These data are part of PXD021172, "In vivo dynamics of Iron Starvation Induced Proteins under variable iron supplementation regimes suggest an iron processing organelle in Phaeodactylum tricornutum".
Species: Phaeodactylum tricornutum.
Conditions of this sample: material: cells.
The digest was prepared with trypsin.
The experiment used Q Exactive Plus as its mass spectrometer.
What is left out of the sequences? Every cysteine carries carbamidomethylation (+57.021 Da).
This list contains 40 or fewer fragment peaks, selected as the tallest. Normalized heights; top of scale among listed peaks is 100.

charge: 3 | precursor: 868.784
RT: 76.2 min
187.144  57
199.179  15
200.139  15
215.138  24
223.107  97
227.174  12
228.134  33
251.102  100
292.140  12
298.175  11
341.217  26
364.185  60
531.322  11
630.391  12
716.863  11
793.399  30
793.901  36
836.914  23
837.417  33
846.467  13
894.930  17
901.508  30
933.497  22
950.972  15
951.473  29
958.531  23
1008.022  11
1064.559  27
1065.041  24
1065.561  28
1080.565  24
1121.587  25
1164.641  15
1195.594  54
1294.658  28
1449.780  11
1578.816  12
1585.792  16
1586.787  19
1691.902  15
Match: SYLINLIDSPGHVDFSSEVTAALR
Estimated probability: 99%
Theoretical neutral mass: 2603.3231 Da
Explained intensity: 68%
Bonds covered: 12 of 23
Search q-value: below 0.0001
Source protein: Tr-type G domain-containing protein (PTTT1_LOCUS10886, A0A8J9X1A3)
Neutral mass: 2603.330 Da
Order not shown by the fragments: S1-Y2, I4-L6, I7-D8, P10-H12, S17-E18, T20-R24
Peak annotations: 199.179 internal LI-28, 200.139 internal IN-28, 223.107 a2, 227.174 internal LI, 228.134 internal IN, 251.102 b2, 292.140 internal PGH, 341.217 internal LIN, 364.185 b3, 531.322 y5, 630.391 y6, 793.399 y15(2+), 793.901 y15(2+) iso1, 836.914 y16(2+), 837.417 y16(2+) iso1, 846.467 y8, 933.497 y9, 950.972 y18(2+), 951.473 y18(2+) iso1, 1080.565 y10, 1195.594 y11, 1294.658 y12, 1585.792 y15, 1586.787 y15 iso1